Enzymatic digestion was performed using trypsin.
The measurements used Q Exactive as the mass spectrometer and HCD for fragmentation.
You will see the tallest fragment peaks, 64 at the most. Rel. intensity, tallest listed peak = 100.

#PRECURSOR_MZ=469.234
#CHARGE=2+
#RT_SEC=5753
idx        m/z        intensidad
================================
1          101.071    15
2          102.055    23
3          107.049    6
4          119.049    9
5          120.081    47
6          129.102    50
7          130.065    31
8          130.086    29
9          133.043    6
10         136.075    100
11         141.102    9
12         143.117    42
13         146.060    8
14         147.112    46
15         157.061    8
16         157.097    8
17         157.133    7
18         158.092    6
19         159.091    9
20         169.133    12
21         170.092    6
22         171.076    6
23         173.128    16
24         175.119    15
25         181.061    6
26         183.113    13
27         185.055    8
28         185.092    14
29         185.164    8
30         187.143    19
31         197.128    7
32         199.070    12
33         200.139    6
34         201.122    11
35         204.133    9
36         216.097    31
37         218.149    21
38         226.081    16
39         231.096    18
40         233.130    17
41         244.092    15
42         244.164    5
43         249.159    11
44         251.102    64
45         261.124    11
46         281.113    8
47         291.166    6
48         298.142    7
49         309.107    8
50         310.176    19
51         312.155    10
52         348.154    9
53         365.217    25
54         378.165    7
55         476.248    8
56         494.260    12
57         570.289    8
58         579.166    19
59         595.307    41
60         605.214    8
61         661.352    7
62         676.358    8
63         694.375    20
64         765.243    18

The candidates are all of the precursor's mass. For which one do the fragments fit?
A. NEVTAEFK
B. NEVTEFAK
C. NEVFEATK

B

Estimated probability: 0.99
Peak identities:
147.112	y1
218.149	y2
365.217	y3
494.260	y4
595.307	y5
694.375	y6
244.092	b2
129.102	y1-H2O
130.086	y1-NH3
200.139	y2-H2O
201.122	y2-NH3
476.248	y4-H2O
676.358	y6-H2O
226.081	b2-H2O
216.097	a2
348.154	int EFA
378.165	int TEF
102.055	imm E
120.081	imm F